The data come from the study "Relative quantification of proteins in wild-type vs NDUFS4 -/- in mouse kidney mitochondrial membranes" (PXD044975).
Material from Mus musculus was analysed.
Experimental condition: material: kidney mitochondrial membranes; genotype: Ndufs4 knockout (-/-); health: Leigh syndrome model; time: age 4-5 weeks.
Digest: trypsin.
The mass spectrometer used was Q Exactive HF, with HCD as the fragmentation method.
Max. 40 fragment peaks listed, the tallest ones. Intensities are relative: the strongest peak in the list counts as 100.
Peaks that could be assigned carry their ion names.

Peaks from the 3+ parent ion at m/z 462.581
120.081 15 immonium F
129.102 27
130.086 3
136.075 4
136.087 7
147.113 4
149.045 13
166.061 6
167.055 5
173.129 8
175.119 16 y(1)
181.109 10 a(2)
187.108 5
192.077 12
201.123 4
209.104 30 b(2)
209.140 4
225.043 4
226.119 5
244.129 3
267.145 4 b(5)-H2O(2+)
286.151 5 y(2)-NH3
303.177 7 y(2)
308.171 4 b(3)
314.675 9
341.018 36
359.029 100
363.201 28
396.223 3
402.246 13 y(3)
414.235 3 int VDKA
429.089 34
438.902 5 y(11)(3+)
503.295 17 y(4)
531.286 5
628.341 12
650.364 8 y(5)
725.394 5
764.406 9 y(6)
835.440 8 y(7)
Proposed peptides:
#1 AHVDKANFTVQR | near certain
Mods: none
Elemental formula: C60H96N20O18
Intensity explained: 31%
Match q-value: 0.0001
From protein: Glycine N-acyltransferase-like protein Keg1 (Keg1, Q9DCY0)
Location: 262-273
Organism: Mus musculus
Residues the ladder does not order: D4-K5